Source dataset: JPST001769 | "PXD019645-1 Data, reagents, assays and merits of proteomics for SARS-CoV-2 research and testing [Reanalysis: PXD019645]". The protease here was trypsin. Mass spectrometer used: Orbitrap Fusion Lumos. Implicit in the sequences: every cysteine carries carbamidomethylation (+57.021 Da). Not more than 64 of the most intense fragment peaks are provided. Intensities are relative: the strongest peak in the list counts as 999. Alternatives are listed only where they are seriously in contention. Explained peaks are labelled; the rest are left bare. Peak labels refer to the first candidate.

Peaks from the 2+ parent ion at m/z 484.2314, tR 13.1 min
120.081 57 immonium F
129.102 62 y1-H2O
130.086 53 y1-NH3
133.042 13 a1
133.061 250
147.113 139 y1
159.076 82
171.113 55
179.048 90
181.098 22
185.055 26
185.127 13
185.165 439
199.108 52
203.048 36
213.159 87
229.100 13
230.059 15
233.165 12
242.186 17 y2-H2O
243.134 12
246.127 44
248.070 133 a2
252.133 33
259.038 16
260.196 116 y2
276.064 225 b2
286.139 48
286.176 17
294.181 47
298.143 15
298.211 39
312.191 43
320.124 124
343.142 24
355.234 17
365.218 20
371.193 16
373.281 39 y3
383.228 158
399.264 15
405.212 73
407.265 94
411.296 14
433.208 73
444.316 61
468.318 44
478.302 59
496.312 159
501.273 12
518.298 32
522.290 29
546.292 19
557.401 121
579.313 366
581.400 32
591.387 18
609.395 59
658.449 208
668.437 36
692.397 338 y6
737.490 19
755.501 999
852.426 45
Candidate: CDDGFILK
Confidence: 90%
Alternative assignments: nothing close
Mods: only the fixed ones; Theoretical neutral mass: 966.4481 Da; Share of listed intensity explained: 21%; Residues the ladder does not order: C1-D2, D3-F5